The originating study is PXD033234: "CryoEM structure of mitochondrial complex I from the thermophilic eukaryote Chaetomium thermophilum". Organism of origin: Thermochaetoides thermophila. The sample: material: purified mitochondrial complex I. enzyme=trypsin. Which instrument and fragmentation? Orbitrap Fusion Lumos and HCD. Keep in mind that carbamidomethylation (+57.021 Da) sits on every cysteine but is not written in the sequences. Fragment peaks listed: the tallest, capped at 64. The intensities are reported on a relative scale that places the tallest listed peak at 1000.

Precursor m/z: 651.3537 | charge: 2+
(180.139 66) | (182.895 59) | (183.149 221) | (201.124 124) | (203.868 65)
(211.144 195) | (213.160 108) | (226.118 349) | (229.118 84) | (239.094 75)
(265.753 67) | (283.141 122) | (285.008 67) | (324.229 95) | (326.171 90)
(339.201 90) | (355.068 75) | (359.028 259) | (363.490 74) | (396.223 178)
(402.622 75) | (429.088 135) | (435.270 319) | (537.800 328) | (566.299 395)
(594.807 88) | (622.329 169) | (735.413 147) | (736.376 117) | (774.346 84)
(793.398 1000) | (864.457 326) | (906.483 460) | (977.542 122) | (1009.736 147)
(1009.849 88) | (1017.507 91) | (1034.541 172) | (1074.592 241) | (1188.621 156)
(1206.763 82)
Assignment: IGPQIGWDLRF, probability 99%
Mods: none
Precursor error: +0.0 ppm
Bond coverage: 7 of 10
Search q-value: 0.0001
Measured neutral mass: 1300.693 Da
Order not fixed by the main ion series: W7-D8, L9-F11
Fragment annotation:
435.270,y3
736.376,y5
793.398,y6
906.483,y7
1034.541,y8
566.299,y9^2
1188.621,y10
594.807,y10^2
396.223,b4
1017.507,y8-NH3
201.124,internal-DL-CO
226.118,internal-PQ
229.118,internal-DL
283.141,internal-GPQ
339.201,internal-PQI